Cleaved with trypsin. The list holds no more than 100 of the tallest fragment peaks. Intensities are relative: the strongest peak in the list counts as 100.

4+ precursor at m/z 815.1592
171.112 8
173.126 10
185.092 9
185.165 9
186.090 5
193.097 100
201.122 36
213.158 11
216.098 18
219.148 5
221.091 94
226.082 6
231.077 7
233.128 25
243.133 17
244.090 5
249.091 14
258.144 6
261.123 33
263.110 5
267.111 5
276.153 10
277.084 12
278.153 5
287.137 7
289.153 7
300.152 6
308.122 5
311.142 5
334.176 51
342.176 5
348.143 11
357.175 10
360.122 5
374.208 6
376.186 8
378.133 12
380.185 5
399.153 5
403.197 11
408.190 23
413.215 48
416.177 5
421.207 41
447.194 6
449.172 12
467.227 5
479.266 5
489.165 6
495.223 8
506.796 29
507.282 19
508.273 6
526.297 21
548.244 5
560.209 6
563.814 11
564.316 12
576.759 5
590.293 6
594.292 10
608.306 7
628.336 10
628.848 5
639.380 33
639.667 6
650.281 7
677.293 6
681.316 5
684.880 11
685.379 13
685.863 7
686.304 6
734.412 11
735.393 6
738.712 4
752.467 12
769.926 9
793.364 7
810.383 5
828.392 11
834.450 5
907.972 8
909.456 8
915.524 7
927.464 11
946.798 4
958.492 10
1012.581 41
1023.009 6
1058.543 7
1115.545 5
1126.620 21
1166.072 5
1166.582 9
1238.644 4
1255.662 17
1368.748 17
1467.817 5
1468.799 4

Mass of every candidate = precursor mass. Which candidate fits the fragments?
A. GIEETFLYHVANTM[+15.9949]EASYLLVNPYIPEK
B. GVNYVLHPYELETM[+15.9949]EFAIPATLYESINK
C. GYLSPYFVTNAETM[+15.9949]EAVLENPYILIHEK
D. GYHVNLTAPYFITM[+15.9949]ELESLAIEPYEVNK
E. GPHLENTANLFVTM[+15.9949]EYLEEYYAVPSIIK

The answer is C, GYLSPYFVTNAETM[+15.9949]EAVLENPYILIHEK.

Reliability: 99%
Annotation: 276.15 -> y2 | 413.22 -> y3 | 526.30 -> y4 | 639.38 -> y5 | 752.47 -> y6 | 915.52 -> y7 | 1012.58 -> y8 | 506.80 -> y8^2 | 1126.62 -> y9 | 563.81 -> y9^2 | 1255.66 -> y10 | 628.34 -> y10^2 | 1368.75 -> y11 | 684.88 -> y11^2 | 1467.82 -> y12 | 734.41 -> y12^2 | 769.93 -> y13^2 | 834.45 -> y14^2 | 907.97 -> y15^2 | 958.49 -> y16^2 | 1023.01 -> y17^2 | 1058.54 -> y18^2 | 1115.55 -> y19^2 | 1166.07 -> y20^2 | 221.09 -> b2 | 334.18 -> b3 | 421.21 -> b4 | 681.32 -> b6 | 828.39 -> b7 | 927.46 -> b8 | 258.14 -> y2-18 | 1238.64 -> y10-17 | 403.20 -> b4-18 | 810.38 -> b7-18 | 909.46 -> b8-18 | 193.10 -> a2 | 171.11 -> int AV | 173.13 -> int LS-28 | 185.09 -> int SP | 185.17 -> int VL-28 | 201.12 -> int LS | 213.16 -> int VL | 216.10 -> int TN | 226.08 -> int EN-18 | 231.08 -> int TM[+15.9949]-18 | 233.13 -> int PY-28 | 243.13 -> int LE | 244.09 -> int EN | 249.09 -> int TM[+15.9949] | 261.12 -> int PY | 277.08 -> int M[+15.9949]E | 357.18 -> int LEN | 360.12 -> int ETM[+15.9949]-18 | 374.21 -> int PYI | 378.13 -> int ETM[+15.9949] | 408.19 -> int PYF | 416.18 -> int TNAE | 449.17 -> int AETM[+15.9949] | 495.22 -> int SPYF | 608.31 -> int PYFVT | 564.32 -> y9^2 M+1 | 685.38 -> y11^2 M+1 | 1166.58 -> y20^2 M+1